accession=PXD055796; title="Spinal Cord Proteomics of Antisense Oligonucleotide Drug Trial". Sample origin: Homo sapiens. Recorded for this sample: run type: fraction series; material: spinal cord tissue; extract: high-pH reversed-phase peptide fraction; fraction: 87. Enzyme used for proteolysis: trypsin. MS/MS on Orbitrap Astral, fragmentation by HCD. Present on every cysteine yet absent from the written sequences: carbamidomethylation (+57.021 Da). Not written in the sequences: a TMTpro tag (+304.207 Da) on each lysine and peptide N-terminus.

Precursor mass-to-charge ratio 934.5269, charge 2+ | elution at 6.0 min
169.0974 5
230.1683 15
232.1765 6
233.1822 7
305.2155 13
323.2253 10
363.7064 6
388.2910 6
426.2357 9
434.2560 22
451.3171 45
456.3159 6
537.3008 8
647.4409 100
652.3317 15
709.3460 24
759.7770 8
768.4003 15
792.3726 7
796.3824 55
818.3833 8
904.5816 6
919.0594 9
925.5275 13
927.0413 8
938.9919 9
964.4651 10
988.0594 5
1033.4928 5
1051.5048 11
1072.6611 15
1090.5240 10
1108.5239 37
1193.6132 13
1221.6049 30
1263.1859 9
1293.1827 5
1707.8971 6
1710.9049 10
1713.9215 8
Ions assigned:
  451.32 y1 +K
  647.44 y3 +PV
  904.58 y6 +SGI
  1072.66 y8 +PA
  434.26 b1 +E
  652.33 b3 +MS
  709.35 b4 +G
  796.38 b5 +S
  964.47 b7 +PA
  1051.50 b8 +S
  1108.52 b9 +G
  1221.60 b10 +I
  1033.49 b8-H2O
  1090.52 b9-H2O
  537.30 a2
  1193.61 a10
  925.53 p-H2O++
  169.10 int(PA)
  426.24 int(PASGI)
  305.22 intact tag
Matches:
#1 EMSGSPASGIPVK (prob. 0.99)
Theoretical neutral mass: 1867.0370 Da; Precursor mass error: +1.2 ppm; Explained intensity: 73%; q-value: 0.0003; Observed mass: 1867.039 Da